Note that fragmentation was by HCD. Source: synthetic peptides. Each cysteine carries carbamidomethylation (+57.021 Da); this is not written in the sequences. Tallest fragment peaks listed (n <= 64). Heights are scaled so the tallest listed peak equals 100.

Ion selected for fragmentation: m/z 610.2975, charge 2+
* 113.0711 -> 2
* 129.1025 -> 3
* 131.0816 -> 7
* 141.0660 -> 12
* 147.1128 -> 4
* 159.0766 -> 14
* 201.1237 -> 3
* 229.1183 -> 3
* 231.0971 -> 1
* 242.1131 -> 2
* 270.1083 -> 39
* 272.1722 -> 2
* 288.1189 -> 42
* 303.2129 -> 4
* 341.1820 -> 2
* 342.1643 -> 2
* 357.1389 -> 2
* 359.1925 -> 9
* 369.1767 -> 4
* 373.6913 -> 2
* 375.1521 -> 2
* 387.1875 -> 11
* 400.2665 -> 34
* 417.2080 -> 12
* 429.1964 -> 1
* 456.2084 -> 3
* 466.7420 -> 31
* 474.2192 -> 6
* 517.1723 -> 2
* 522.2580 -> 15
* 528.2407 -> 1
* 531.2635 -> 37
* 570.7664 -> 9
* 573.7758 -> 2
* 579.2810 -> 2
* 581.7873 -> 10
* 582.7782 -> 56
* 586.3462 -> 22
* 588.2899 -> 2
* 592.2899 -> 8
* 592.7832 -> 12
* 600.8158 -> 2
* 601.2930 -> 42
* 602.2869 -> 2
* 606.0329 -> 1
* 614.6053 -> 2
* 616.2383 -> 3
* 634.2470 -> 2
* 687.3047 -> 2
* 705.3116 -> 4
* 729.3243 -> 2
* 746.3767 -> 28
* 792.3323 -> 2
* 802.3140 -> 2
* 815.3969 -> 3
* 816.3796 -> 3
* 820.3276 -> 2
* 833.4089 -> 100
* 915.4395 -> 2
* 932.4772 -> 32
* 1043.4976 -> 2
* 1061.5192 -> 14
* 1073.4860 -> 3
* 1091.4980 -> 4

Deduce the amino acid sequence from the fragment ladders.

In neutral form, the 2+ precursor at m/z 610.2975 has a mass of 1218.580 Da.

For the y series, read from the C-terminus and start from water plus a proton (19.018):
y1 147.1128: +128.0950 = K
y2 303.2129: +156.1001 = R
y3 400.2665: +97.0536 = P
y4 586.3462: +186.0797 = W
y5 746.3767: +160.0305 = C(+57.02)
y6 833.4089: +87.0322 = S
y7 932.4772: +99.0683 = V
y8 1061.5192: +129.0420 = E
The last y ion falls 158.07 short of MH+, which corresponds to a gap that could be A + S, or G + T

b-ion ladder, read starting at the N-terminus, from a single proton (1.007):
b2 159.0766: +158.0693 = a gap that could be A + S, or G + T
b3 288.1189: +129.0423 = E
b4 387.1875: +99.0686 = V
b5 474.2192: +87.0317 = S
b6 634.2470: +160.0278 = C(+57.02)
b7 820.3276: +186.0806 = W
b9 1073.4860: +253.1584 = a gap that could be P + R
From the last b ion to the whole peptide (MH+, less water): 128.09 = K

These singly charged ions give only part of the sequence: [158.0693]EVSCWPRK.

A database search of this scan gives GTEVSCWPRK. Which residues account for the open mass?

158.0693: GT, 158.069 by calculation
Whole peptide: calculated 1218.582 Da, measured 1218.580.

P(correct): 99%
Peak labels: y1-H2O = 129.10; a2 = 131.08; b2-H2O = 141.07; y1 = 147.11; b2 = 159.08; internal EV-CO = 201.12; internal EV = 229.12; internal TE = 231.10; b3-H2O = 270.11; b3 = 288.12; y2 = 303.21; a4 = 359.19; b4-H2O = 369.18; y5++ = 373.69; b4 = 387.19; y3 = 400.27; y6++ = 417.21; b5-H2O = 456.21; y7++ = 466.74; b5 = 474.22; y8-H2O++ = 522.26; b9-H2O++ = 528.24; y8++ = 531.26; y9++ = 581.79; y4 = 586.35; parent-H2O++ = 601.29; b6-H2O = 616.24; b6 = 634.25; y5 = 746.38; a7 = 792.33; b7-H2O = 802.31; y6-H2O = 815.40; y6-NH3 = 816.38; b7 = 820.33; y6 = 833.41; y7 = 932.48; y8 = 1061.52; b9 = 1073.49